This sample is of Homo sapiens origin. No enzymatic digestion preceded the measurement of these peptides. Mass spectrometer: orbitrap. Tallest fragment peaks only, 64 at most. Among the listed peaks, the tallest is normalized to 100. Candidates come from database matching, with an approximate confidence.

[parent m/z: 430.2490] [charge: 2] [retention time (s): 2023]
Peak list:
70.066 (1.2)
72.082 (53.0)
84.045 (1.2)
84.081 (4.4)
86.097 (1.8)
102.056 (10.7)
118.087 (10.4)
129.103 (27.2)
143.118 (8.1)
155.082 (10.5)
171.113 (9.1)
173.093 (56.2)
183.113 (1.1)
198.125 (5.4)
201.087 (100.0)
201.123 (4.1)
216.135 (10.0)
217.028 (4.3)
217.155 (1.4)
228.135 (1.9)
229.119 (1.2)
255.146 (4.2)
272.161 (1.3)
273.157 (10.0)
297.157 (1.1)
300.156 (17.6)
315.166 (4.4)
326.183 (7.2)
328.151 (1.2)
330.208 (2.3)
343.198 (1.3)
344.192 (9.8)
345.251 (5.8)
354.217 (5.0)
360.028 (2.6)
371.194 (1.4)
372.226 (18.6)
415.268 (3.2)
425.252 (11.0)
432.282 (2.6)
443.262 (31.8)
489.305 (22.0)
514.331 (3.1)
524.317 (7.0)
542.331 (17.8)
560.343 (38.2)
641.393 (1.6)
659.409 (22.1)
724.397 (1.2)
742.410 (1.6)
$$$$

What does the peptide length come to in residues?
Residues: 9.

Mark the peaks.
y1 +V = 118.087; y2 +V = 217.155; y3 +K = 345.251; y4 +S = 432.282; y5 +G = 489.305; y6 +A = 560.343; y7 +V = 659.409; y7²⁺ = 330.208; b2 +AE = 201.087; b3 +V = 300.156; b4 +A = 371.194; b8 = 742.410; y6-H2O = 542.331; y7-H2O = 641.393; b8-H2O = 724.397; a2 = 173.093; a3 = 272.161; a4 = 343.198; int. VA-CO = 143.118; int. VA = 171.113; int. SK-H2O = 198.125; int. EV-CO = 201.123; int. SK = 216.135; int. VAG = 228.135; int. EV = 229.119; int. GSK-H2O = 255.146; int. GSK = 273.157; int. VAGS = 315.166; int. AGSK = 344.192; int. GSKV = 372.226; imm(V) = 72.082; imm(E-H2O) = 84.045; imm(K-NH3) = 84.081; imm(E) = 102.056

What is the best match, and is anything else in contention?
AEVAGSKVV
Reliability: almost certain, 99%

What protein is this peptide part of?
Rho guanine nucleotide exchange factor 11 (ARHGEF11, O15085), residues 1326 to 1334.

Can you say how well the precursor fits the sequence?
The m/z calculates to 430.2478, so the error is +2.7 ppm.

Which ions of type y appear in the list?
y1, y2, y3, y4, y5, y6 and y7.